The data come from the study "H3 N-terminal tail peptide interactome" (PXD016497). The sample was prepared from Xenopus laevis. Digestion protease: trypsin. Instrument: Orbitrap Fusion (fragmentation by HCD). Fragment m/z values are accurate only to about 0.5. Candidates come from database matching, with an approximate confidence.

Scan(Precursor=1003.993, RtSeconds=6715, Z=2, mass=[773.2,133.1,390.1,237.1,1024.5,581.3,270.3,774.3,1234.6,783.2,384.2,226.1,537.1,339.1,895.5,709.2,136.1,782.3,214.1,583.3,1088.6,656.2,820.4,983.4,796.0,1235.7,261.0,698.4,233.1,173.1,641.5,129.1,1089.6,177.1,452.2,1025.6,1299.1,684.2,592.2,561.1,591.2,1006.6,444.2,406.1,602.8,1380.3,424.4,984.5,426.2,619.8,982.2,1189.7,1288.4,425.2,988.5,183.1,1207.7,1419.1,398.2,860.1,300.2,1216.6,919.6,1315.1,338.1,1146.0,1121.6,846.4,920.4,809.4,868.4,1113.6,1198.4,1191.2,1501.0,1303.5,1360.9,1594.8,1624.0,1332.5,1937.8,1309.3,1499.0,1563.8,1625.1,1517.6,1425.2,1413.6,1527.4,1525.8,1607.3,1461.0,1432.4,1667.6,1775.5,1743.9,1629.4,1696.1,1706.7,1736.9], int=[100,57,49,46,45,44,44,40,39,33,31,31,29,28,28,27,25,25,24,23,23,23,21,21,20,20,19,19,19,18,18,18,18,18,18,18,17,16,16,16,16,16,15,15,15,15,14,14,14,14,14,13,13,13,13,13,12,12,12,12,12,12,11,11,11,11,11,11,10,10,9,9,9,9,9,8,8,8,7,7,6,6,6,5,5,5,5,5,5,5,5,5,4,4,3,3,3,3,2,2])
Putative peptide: TGGVEPQLLEPIPYEFM[+15.9949]A
Match confidence: 90%
Other candidates: -
Matched intensity: 31% | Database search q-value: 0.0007 | Precursor neutral mass: 2005.971 Da
Assignments: 237.1 (y2 +M[+15.9949]A); 384.2 (y3 +F); 773.2 (y6 +PYE); 983.4 (y8 +PI); 1563.8 (y13); 444.2 (b5); 782.3 (b8 +PQL); 895.5 (b9 +L); 1024.5 (b10 +E); 1121.6 (b11 +P); 1234.6 (b12 +I); 1624.0 (b15 +PYE); 426.2 (b5-H2O); 1216.6 (b12-H2O); 136.1 (imm. Y); 774.3 (y6+i); 984.5 (y8+i); 1025.6 (b10+i); 1235.7 (b12+i); 1625.1 (b15+i)